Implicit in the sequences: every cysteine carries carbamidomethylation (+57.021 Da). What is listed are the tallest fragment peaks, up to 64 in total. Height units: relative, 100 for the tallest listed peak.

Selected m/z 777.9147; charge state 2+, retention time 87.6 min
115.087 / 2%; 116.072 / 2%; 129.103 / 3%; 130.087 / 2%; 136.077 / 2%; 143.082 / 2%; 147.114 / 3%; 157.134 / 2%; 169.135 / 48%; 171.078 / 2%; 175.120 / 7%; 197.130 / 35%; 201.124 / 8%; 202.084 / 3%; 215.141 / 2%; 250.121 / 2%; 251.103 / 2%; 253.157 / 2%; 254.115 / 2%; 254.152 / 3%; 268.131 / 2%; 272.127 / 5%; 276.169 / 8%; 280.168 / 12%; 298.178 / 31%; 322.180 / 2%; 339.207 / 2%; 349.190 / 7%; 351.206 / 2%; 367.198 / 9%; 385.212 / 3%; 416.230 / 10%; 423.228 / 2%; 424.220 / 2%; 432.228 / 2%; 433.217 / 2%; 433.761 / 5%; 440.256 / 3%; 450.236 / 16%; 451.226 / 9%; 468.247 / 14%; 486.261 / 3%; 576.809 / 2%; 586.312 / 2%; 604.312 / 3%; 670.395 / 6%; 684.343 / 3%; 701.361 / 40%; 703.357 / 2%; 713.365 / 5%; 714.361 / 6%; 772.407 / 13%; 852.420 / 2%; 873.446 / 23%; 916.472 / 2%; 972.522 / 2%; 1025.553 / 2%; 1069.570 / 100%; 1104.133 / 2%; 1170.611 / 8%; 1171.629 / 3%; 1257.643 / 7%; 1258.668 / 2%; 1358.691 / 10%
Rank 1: PVTSTPVTAPSTPSGR
Reliability: confident, 99%
Formula: C66H111N19O24 | Calculated mass: 1553.8049 Da | Mass error: +6.4 ppm | Protein: Mucin-5AC (MUC5AC, P98088) | Order not shown by the fragments: P1-V2, S11-T12, P13-G15
Interpreted peaks:
- a2, 169.135
- y1, 175.120
- b2, 197.130
- int(VT), 201.124
- b3-H2O, 280.168
- b3, 298.178
- b4-H2O, 367.198
- b4, 385.212
- y4, 416.230
- b5-H2O, 468.247
- b5, 486.261
- y12-H2O²⁺, 576.809
- y6, 604.312
- y7-NH3, 684.343
- y7, 701.361
- y8, 772.407
- y9, 873.446
- y10, 972.522
- y11, 1069.570
- y12, 1170.611
- y13, 1257.643
- y14, 1358.691

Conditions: Sample species: Homo sapiens. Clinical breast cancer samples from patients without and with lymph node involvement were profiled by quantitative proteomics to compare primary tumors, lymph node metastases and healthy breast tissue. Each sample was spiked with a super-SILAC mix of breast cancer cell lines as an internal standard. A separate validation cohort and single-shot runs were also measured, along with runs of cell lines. Recorded for this sample: material: cell line. These are HCD spectra.